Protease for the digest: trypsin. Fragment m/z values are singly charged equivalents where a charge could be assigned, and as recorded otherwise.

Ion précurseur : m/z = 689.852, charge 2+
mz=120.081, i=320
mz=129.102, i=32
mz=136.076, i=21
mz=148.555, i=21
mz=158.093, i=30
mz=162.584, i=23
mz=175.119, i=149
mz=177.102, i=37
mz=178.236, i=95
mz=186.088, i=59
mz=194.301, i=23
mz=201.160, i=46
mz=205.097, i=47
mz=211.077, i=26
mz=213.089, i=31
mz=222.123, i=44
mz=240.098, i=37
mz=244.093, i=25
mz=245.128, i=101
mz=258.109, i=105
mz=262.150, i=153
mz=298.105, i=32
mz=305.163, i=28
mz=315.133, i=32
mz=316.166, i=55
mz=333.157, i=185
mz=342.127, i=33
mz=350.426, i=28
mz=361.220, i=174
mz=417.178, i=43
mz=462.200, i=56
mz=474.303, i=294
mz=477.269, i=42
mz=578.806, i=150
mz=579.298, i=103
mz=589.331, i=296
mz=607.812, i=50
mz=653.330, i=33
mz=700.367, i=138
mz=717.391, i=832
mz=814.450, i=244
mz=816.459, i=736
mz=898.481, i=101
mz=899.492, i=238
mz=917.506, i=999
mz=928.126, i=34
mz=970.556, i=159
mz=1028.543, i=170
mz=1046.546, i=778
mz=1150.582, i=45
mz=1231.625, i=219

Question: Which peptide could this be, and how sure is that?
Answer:
1. FGQETVQDIVSR (0.99)

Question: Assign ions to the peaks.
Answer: y1 175.12 | y2 262.15 | y3 361.22 | y4 474.30 | y5 589.33 | y6 717.39 | y7 816.46 | y8 917.51 | y9 1046.55 | y11 1231.63 | b2 205.10 | b3 333.16 | b4 462.20 | y1-NH3 158.09 | y2-NH3 245.13 | y6-NH3 700.37 | y8-H2O 899.49 | y9-H2O 1028.54 | y10-H2O^2 578.81 | y10-NH3^2 579.30 | y11-NH3^2 607.81 | a2 177.10 | a3 305.16 | internal GQ 186.09 | internal QE-H2O 240.10 | internal QD 244.09 | internal QE 258.11 | F immonium 120.08

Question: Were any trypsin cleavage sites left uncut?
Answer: None.

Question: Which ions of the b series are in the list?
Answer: b2, b3 and b4.